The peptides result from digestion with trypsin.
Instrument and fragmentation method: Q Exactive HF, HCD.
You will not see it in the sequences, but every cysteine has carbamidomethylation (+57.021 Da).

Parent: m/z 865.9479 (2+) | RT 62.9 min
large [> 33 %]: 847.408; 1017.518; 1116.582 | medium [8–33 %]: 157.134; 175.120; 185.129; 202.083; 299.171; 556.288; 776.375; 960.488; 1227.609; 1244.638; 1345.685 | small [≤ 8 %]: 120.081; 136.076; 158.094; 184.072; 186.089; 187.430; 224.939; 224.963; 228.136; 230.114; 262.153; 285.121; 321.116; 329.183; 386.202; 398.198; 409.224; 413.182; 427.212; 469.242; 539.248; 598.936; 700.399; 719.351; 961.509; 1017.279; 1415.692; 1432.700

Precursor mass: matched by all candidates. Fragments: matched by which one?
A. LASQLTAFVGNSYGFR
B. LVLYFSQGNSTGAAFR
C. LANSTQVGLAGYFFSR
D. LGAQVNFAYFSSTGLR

Answer: C

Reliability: 0.99
Fragment ions:
120.081 → immonium F
136.076 → immonium Y
157.134 → a2+
158.094 → y1-NH3+
175.120 → y1+
184.072 → int. NS-H2O
185.129 → b2+
186.089 → int. AN
202.083 → int. NS
228.136 → int. QV
230.114 → int. TQ
262.153 → y2+
299.171 → b3+
329.183 → int. TQV
386.202 → b4+
409.224 → y3+
469.242 → b5-H2O+
556.288 → y4+
719.351 → y5+
776.375 → y6+
847.408 → y7+
960.488 → y8+
1017.518 → y9+
1116.582 → y10+
1227.609 → y11-NH3+
1244.638 → y11+
1345.685 → y12+
1415.692 → y13-NH3+
1432.700 → y13+